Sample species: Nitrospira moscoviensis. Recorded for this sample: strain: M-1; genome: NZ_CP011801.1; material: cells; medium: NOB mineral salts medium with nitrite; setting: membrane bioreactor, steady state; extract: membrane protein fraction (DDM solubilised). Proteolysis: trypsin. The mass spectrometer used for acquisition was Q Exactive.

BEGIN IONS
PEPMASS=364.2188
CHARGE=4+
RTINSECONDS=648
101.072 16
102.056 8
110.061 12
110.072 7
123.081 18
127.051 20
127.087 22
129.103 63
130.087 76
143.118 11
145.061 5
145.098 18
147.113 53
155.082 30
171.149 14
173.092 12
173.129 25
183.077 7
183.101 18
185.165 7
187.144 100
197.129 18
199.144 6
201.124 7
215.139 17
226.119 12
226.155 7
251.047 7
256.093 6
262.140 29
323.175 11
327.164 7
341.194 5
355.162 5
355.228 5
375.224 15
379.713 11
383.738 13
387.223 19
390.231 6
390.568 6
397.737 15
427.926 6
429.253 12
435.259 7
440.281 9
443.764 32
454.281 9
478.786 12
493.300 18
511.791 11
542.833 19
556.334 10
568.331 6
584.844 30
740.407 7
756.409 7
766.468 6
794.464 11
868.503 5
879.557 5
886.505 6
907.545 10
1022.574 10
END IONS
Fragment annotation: 147.113 [y1 +K], 262.140 [y2 +D], 375.224 [y3 +L], 886.505 [y8], 443.764 [y8++], 556.334 [y10++ +PK], 584.844 [y11++ +G], 390.231 [y11+++], 427.926 [y12+++ +L], 173.092 [b2 +AT], 129.103 [y1-H2O], 130.087 [y1-NH3], 868.503 [y8-H2O], 155.082 [b2-H2O], 145.098 [a2], 390.568 [y11+++ isotope]
Top candidate: ATLGPKGRNAILDK
Confidence: confident, 99%
PTMs: none | Chemical formula: C63H112N20O19 | Precursor error: +3.3 ppm | Bond coverage: 7 of 13 | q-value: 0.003 | Protein: Chaperonin GroEL (groEL, A0A0K2G9S5) | Organism: Nitrospira moscoviensis | Neutral mass: 1452.846 Da | Residues whose order the peaks leave open: A1-T2, P5-K6, G7-I11